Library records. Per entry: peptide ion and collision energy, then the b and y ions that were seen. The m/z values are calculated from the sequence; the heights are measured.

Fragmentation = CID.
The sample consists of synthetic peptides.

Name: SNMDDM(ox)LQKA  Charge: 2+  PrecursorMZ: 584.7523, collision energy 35
218.150;450 [y2], 333.123;70 [b3]
346.208;155 [y3], 448.150;98 [b4]
459.293;183 [y4], 484.215;70 [y8(2+)]
540.228;859 [b9(2+)], 541.236;141 [y9(2+)]
563.177;394 [b5], 606.328;169 [y5]
710.212;127 [b6], 721.355;197 [y6]
823.296;324 [b7], 836.382;380 [y7]
951.355;999 [b8]

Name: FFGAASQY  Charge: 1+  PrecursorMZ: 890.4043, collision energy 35
295.144;30 [b2], 310.140;60 [y2]
352.166;80 [b3], 397.172;170 [y3]
423.203;130 [b4], 468.209;120 [y4]
494.240;460 [b5], 539.246;60 [y5]
581.272;260 [b6], 596.267;320 [y6]
709.330;999 [b7], 743.336;50 [y7]

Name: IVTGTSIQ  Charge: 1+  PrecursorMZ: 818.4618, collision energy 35
260.160;42 [y2], 314.207;21 [b3]
448.240;42 [y4], 472.277;125 [b5]
505.262;146 [y5], 559.309;291 [b6]
606.309;999 [y6], 672.393;895 [b7]

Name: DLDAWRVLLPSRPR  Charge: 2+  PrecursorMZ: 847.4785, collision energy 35
272.172;10 [y2], 612.358;20 [y5]
675.909;450 [y11(2+)], 711.896;140 [b12(2+)]
725.442;10 [y6], 733.423;30 [y12(2+)]
757.363;30 [b6], 760.423;100 [b13(2+)]
789.965;470 [y13(2+)], 838.526;999 [y7]
937.594;20 [y8], 969.515;10 [b8]
1082.599;30 [b9], 1422.785;20 [b12]

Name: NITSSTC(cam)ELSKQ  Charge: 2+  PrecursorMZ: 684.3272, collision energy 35
228.134;230 [b2], 275.171;200 [y2]
329.182;100 [b3], 362.203;320 [y3]
416.214;20 [b4], 475.287;120 [y4]
476.724;20 [y8(2+)], 503.246;20 [b5]
570.764;270 [y10(2+)], 604.294;120 [b6]
611.293;110 [b11(2+)], 627.306;60 [y11(2+)]
764.324;180 [b7], 865.408;150 [y7]
893.367;90 [b8], 952.440;200 [y8]
1006.451;310 [b9], 1039.472;390 [y9]
1093.483;290 [b10], 1140.520;999 [y10]
1221.578;639 [b11]

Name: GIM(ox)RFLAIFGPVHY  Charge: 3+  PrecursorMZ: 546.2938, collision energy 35
182.081;30 [y1], 258.134;50 [y4(2+)]
286.645;30 [y5(2+)], 319.140;40 [y2]
360.179;330 [y6(2+)], 367.705;60 [b6(2+)]
403.223;230 [b7(2+)], 416.721;210 [y7(2+)]
418.208;20 [y3], 452.240;30 [y8(2+)]
459.765;579 [b8(2+)], 474.249;40 [b4]
508.782;20 [y9(2+)], 515.261;380 [y4]
533.299;230 [b9(2+)], 561.810;380 [b10(2+)]
572.283;999 [y5], 621.318;30 [b5]
659.871;10 [b12(2+)], 660.367;20 [y11(2+)]
719.351;999 [y6], 728.400;70 [b13(2+)]
733.884;20 [y12(2+)], 734.402;90 [b6]
805.439;360 [b7], 832.435;100 [y7]
903.472;60 [y8], 918.523;210 [b8]

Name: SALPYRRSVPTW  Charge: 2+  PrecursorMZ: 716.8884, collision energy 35
272.160;62 [b3], 306.145;250 [y2]
403.198;687 [y3], 422.743;187 [b7(2+)]
451.254;62 [y7(2+)], 466.259;562 [b8(2+)]
502.266;812 [y4], 515.793;562 [b9(2+)]
532.277;62 [b5], 564.320;187 [b10(2+)]
581.312;437 [y9(2+)], 614.844;999 [b11(2+)]
637.854;250 [y10(2+)], 673.372;312 [y11(2+)]
688.378;937 [b6], 745.399;250 [y6]
844.479;125 [b7], 901.500;125 [y7]
931.511;125 [b8], 1030.579;250 [b9]
1161.616;125 [y9], 1228.680;62 [b11]

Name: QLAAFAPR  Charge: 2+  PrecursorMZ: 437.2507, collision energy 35
175.119;30 [y1], 242.150;120 [b2]
272.172;300 [y2], 281.161;20 [y5(2+)]
313.187;60 [b3], 316.679;90 [y6(2+)]
343.209;999 [y3], 373.221;30 [y7(2+)]
384.224;60 [b4], 490.277;539 [y4]
531.293;70 [b5], 561.314;170 [y5]
602.330;20 [b6], 632.352;300 [y6]

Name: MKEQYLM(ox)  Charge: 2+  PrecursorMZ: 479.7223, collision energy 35
166.053;500 [y1], 260.143;240 [b2]
279.137;400 [y2], 389.185;130 [b3]
397.199;60 [b6(2+)], 414.202;60 [y6(2+)]
442.201;659 [y3], 517.244;370 [b4]
570.259;80 [y4], 680.307;300 [b5]
699.302;380 [y5], 793.391;999 [b6]
827.397;260 [y6]

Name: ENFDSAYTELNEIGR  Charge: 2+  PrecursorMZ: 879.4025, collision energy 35
345.224;90 [y3], 391.161;10 [b3]
474.267;90 [y4], 506.188;40 [b4]
583.296;10 [y10(2+)], 588.310;220 [y5]
593.220;30 [b5], 664.257;140 [b6]
684.326;30 [y12(2+)], 701.394;240 [y6]
757.860;180 [y13(2+)], 814.881;20 [y14(2+)]
827.321;100 [b7], 830.437;270 [y7]
928.368;30 [b8], 931.484;629 [y8]
1057.411;40 [b9], 1094.548;999 [y9]
1165.585;150 [y10], 1170.495;50 [b10]
1252.617;180 [y11], 1284.538;30 [b11]
1367.644;120 [y12], 1413.580;50 [b12]
1514.712;30 [y13], 1526.665;90 [b13]
1583.686;10 [b14]